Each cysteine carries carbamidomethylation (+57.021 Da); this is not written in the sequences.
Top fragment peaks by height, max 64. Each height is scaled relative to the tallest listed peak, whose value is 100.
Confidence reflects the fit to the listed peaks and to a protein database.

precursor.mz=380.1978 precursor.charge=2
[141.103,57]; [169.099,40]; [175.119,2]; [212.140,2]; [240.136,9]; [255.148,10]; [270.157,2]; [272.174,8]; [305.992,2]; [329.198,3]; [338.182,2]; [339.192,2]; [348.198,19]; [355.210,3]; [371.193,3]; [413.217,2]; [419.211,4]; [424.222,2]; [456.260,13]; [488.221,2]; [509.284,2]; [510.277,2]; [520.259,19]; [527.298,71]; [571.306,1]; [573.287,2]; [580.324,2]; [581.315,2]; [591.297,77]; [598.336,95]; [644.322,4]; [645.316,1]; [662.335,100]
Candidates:
1) PAATM[+15.9949]PR, 99%
PTMs: oxidation on M5 | Elemental formula: C31H54N10O10S | Protein match: TOM1-like protein 2 (TOM1L2, Q6ZVM7) | Protein positions: 174-180 | Organism: Homo sapiens | Residues the ladder does not order: none
Marked peaks:
mz,ion
662.335,y6
598.336,y6-64
591.297,y5
527.298,y5-64
141.103,a2
169.099,b2
520.259,y4
348.198,prec-64^2
456.260,y4-64
255.148,y2-17
240.136,b3
272.174,y2
419.211,y3
644.322,y6-18
371.193,prec-18^2
355.210,y3-64
573.287,y5-18
175.119,y1
212.140,a3
424.222,b5-64
488.221,b5

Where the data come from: The sample derives from Homo sapiens. Fragmentation mode: HCD.